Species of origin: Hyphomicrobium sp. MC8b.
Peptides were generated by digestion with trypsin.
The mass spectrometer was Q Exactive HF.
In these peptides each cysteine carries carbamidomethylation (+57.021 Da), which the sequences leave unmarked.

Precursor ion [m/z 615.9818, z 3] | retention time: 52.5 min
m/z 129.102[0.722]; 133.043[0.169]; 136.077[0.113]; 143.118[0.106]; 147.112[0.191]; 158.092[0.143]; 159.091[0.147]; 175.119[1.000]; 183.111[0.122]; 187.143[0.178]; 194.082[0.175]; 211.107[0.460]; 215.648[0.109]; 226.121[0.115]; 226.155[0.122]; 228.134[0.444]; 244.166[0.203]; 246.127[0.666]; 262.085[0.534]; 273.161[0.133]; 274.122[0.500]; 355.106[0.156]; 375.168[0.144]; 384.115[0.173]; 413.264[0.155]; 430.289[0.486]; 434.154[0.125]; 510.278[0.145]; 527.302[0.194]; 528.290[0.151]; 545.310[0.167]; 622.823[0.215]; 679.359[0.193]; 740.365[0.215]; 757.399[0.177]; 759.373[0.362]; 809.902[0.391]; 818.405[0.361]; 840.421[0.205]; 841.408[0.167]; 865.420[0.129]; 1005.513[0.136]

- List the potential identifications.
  {"VQTCICLITPDDRVR": "99%"}

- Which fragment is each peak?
  133.043 = C(cam) immonium | 158.092 = y1-NH3+ | 175.119 = y1+ | 211.107 = b2-NH3+ | 215.648 = y3++ | 228.134 = b2+ | 246.127 = int(CI-CO) | 262.085 = int(TC) | 273.161 = y4++ | 274.122 = int(CI) | 375.168 = int(TCI) | 413.264 = y3-NH3+ | 430.289 = y3+ | 434.154 = int(CIC) | 527.302 = y4-H2O+ | 528.290 = y4-NH3+ | 545.310 = y4+ | 622.823 = y10++ | 679.359 = y11++ | 740.365 = y6-NH3+ | 757.399 = y6+ | 759.373 = y12++ | 809.902 = y13++ | 840.421 = y7-H2O+ | 841.408 = y7-NH3+ | 865.420 = y14-NH3++

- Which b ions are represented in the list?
  b2.

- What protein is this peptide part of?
  dTTP/UTP pyrophosphatase (SAMN04488557_0495, A0A1I7MVQ1, Hyphomicrobium facile), residues 144 to 158.